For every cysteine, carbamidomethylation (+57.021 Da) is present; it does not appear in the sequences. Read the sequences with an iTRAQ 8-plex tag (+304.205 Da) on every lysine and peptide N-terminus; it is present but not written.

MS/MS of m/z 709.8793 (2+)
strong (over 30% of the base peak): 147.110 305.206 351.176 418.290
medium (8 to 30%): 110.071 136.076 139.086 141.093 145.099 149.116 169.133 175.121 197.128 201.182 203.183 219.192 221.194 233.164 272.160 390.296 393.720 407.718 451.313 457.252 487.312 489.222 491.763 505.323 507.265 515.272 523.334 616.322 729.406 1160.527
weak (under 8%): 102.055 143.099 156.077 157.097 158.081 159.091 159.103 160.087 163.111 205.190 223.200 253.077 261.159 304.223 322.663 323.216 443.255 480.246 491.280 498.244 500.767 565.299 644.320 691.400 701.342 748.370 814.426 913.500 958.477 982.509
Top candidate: SDHGLVSFPVG (confidence 99%)
Molecular formula: C57[13C]7H99N16[15N]O19 | Calculated mass: 1417.7508 Da | Mass error: -4.8 ppm | Matched intensity: 21% | Bond coverage: 7 of 10 | From protein: GH5 family protein GH5E (C7M84_015683, A0A423SQ44) | Position in protein: 418-428 | Precursor neutral mass: 1417.744 Da | Order taken from the database: S1-D2, P9-G11
Ions assigned: 110.071 -> H immonium | 157.097 -> y2-H2O | 272.160 -> y3 | 407.718 -> b5^2 | 457.252 -> b6^2 | 491.763 -> b7-H2O^2 | 500.767 -> b7^2 | 507.265 -> b2 | 565.299 -> b8-H2O^2 | 616.322 -> a3 | 644.320 -> b3 | 701.342 -> b4 | 814.426 -> b5 | 913.500 -> b6 | 982.509 -> b7-H2O

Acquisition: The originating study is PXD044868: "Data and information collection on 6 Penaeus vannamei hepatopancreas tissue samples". Material from Penaeus vannamei was analysed. Sample details: material: hepatopancreas; treatment: white spot syndrome virus infection; time: 12 h post infection. The digest was prepared with trypsin. The instrument used was Q Exactive HF.